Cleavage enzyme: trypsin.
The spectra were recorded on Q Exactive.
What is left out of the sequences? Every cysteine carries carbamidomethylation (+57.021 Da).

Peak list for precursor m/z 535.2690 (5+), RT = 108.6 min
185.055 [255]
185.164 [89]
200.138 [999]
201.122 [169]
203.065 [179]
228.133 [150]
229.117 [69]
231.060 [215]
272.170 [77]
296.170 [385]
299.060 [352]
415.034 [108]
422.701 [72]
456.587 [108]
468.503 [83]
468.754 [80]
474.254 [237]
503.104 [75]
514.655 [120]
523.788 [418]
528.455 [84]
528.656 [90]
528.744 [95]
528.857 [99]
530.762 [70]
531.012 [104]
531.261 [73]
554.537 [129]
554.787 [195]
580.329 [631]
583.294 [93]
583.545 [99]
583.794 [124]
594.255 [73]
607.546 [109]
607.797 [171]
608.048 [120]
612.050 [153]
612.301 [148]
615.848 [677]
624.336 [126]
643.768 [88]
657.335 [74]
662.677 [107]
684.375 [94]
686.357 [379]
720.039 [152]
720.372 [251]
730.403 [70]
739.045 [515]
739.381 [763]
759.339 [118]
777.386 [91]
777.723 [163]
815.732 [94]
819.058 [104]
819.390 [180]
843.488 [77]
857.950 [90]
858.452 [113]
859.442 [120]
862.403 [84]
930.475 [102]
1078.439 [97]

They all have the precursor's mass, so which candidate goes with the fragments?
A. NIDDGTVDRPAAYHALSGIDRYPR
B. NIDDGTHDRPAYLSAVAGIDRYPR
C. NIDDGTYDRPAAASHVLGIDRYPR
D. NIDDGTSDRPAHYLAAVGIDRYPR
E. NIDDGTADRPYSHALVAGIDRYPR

Candidate E: NIDDGTADRPYSHALVAGIDRYPR.

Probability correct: 0.99
Assigned peaks:
200.138,a2
739.381,y20 3+ 13C
615.848,y11 2+
580.329,y10 2+
739.045,y20 3+
523.788,y9 2+
296.170,y4 2+
686.357,y18 3+
720.372,y19 3+ 13C
474.254,y8 2+
231.060,DD internal
203.065,DD-CO internal
201.122,ID-CO internal
777.723,y21 3+ 13C
720.039,y19 3+
228.133,b2
624.336,y16 3+
859.442,y7-NH3
858.452,y7-H2O
456.587,y12 3+
662.677,y17 3+
930.475,y8-NH3
684.375,y12 2+
815.732,y22 3+
777.386,y21 3+
857.950,y15 2+
272.170,y2
229.117,ID internal